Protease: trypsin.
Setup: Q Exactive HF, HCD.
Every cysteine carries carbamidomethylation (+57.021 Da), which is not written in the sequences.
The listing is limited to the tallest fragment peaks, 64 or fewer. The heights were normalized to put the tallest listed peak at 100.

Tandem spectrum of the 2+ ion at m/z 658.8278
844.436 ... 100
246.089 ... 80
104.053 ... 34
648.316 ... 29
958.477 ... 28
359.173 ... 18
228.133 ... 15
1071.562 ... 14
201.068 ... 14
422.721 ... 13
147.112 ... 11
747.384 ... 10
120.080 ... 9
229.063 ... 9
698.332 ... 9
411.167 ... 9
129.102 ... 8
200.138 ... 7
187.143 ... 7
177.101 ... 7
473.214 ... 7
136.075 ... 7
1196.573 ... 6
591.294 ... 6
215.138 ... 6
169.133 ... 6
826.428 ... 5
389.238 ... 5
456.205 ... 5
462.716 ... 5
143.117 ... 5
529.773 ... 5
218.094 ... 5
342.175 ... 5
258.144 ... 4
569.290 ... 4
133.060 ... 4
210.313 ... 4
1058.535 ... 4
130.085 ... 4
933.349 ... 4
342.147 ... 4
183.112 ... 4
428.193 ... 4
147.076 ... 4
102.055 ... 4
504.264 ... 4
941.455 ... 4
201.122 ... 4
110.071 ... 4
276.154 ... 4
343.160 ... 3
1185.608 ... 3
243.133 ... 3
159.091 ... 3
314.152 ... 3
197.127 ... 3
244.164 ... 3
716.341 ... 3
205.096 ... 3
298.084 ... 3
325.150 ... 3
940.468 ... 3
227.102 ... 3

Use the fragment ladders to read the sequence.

Charge 2+ and m/z 658.8278 put the neutral mass of the precursor at 1315.641 Da.

Start at 19.018 (water plus a proton) and follow the y series from the C-terminus:
y1 147.112: +128.094 = K
y2 276.154: +129.042 = E
y3 389.238: +113.084 = L/I
y4 504.264: +115.026 = D
y5 591.294: +87.030 = S
y6 648.316: +57.022 = G
y7 747.384: +99.068 = V
y8 844.436: +97.052 = P
y9 958.477: +114.041 = N
y10 1071.562: +113.085 = L/I
y11 1185.608: +114.046 = N
Step from the final y ion to the whole peptide (MH+): 131.04 = M

From a start of one proton (1.007), the b ions read from the N-terminal end:
b2 246.089: +245.082 = a gap that fits M + N (order open)
b3 359.173: +113.084 = L/I
b4 473.214: +114.041 = N

Answer: the peptide is MNLNPVGSDLEK, with calculated mass 1315.644 Da. Note that the steps do not separate L from I.

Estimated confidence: 99%
Ions assigned:
147.112: y1
276.154: y2
389.238: y3
504.264: y4
591.294: y5
648.316: y6
747.384: y7
844.436: y8
422.721: y8++
958.477: y9
1071.562: y10
1185.608: y11
246.089: b2
359.173: b3
473.214: b4
129.102: y1-H2O
130.085: y1-NH3
258.144: y2-H2O
826.428: y8-H2O
940.468: y9-H2O
941.455: y9-NH3
229.063: b2-NH3
342.147: b3-NH3
218.094: a2
169.133: int(PV-CO)
197.127: int(PV)
200.138: int(NL-CO)
215.138: int(LE-CO)
228.133: int(NL)
243.133: int(LE)
342.175: int(NLN)
456.205: int(PVGSD)
569.290: int(PVGSDL)
102.055: E immonium
104.053: M immonium